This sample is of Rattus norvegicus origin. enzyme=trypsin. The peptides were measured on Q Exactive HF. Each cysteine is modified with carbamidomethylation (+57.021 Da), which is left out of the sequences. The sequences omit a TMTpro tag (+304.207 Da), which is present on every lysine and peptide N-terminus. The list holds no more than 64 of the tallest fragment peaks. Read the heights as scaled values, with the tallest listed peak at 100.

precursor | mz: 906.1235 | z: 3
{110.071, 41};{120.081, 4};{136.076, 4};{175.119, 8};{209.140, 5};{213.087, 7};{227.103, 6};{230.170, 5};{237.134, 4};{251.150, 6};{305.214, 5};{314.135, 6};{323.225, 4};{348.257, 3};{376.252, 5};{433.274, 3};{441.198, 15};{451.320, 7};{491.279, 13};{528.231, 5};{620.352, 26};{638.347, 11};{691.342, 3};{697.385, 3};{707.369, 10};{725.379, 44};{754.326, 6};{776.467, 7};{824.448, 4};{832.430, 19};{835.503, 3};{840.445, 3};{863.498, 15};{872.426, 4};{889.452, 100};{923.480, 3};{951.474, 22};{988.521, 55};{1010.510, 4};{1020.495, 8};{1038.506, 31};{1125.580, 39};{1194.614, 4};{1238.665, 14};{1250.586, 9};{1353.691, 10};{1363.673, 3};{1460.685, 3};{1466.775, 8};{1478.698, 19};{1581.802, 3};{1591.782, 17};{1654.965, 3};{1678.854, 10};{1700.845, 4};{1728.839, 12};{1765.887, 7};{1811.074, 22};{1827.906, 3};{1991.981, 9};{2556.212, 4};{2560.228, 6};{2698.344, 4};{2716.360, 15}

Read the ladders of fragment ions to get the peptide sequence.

The precursor is at m/z 906.1235, its charge is 3+, and its neutral mass is 2715.349 Da.

y series from the C-terminal end, starting value H2O + H+ (19.018):
y1 175.119: +156.101 = R
y 620.352: +445.233 = a gap of unknown composition
y 832.430: +212.078 = a gap that could be D + P
y 889.452: +57.022 = G
y 988.521: +99.069 = V
y 1125.580: +137.059 = H
y 1238.665: +113.085 = L/I
y 1353.691: +115.026 = D
y 1466.775: +113.084 = L/I
y 1581.802: +115.027 = D
y 1678.854: +97.052 = P
y 1765.887: +87.033 = S
y 1991.981: +226.094 = a gap that could be E + P
Gap between the last y ion and the whole peptide (MH+): 724.37 = a gap of unknown composition

b ladder, starting at 1.007 for a proton, read from the N-terminus:
b1 376.252: +375.245 = A with the terminal +304.21
b2 491.279: +115.027 = D
b3 638.347: +147.068 = F
b4 725.379: +87.032 = S
b6 951.474: +226.095 = a gap that could be E + P
b7 1038.506: +87.032 = S
b9 1250.586: +212.080 = a gap that could be D + P
b10 1363.673: +113.087 = L/I
b11 1478.698: +115.025 = D
b12 1591.782: +113.084 = L/I
b13 1728.839: +137.057 = H
b14 1827.906: +99.067 = V

Partial sequence: ADFS[226.095 Da]SPDLDLHVG[212.078 Da][445.233 Da]R. I and L are not distinguished.

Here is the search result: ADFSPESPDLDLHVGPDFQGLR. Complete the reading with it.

- PE: calculated 226.095, observed 226.095
- PD: calculated 212.080, observed 212.078
- FQGL: calculated 445.233, observed 445.233
Calculated mass 2715.346 Da; observed 2715.349 Da.

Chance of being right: 0.99
What each peak is:
889.452 → y8
988.521 → y9
725.379 → b4
110.071 → imm H
1125.580 → y10
1038.506 → b7
620.352 → y5
951.474 → b6
1478.698 → b11
832.430 → y7
1591.782 → b12
2716.360 → precursor
441.198 → int PDLD
1238.665 → y11
491.279 → b2
1728.839 → b13
638.347 → b3
1353.691 → y12
1678.854 → y15
707.369 → b4-H2O
1250.586 → b9
1991.981 → y18
1466.775 → y13
1020.495 → b7-H2O
175.119 → y1
1765.887 → y16
213.087 → int PD
251.150 → int LH
227.103 → int PE
314.135 → int SPE
209.140 → int HV-CO
376.252 → b1
305.214 → whole tag
872.426 → y8-NH3
1700.845 → a13
237.134 → int HV
120.081 → imm F
1010.510 → a7
923.480 → a6
697.385 → a4
1827.906 → b14
1581.802 → y14
1363.673 → b10
691.342 → int PDLDLH
348.257 → a1
1460.685 → b11-H2O